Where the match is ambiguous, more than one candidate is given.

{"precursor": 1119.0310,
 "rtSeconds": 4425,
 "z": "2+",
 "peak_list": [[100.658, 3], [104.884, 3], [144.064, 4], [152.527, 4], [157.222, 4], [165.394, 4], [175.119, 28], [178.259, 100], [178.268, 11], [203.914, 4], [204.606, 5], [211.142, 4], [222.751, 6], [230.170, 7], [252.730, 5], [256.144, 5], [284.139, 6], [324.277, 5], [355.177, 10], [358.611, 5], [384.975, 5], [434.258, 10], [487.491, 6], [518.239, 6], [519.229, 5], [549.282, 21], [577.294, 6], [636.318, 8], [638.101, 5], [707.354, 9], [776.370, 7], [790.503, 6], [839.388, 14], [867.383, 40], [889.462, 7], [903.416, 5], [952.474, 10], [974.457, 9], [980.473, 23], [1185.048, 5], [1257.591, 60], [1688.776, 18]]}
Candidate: [+304.2071]-EDSAC[+57.0215]IPWAYYSTVDR [almost certain]
Elemental formula: C93[13C]7H146N22[15N]2O32S
Monoisotopic mass: 2236.0431 Da
Precursor error: +1.9 ppm
Cleavages seen: 10 of 15
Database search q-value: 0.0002
Protein: Ceruloplasmin (Cp, Q61147)
Observed mass: 2236.047 Da
Order not fixed by the main ion series: P7-W8, S12-D15
Interpreted peaks:
y10 1257.591
b5 867.383
y1 175.119
b6 980.473
b2 549.282
y14 1688.776
a5 839.388
b1 434.258
internal PWA 355.177
a6 952.474
b4 707.354
y8 974.457
b3 636.318
y5 577.294
internal PWAY 518.239
internal PW 284.139
y7 903.416
internal PW-CO 256.144

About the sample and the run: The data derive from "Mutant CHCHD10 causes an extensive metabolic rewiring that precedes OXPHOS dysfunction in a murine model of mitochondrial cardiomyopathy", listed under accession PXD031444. Source species: Mus musculus. Cleaved with trypsin. Mass spectrometer Orbitrap Fusion Lumos, fragmentation HCD.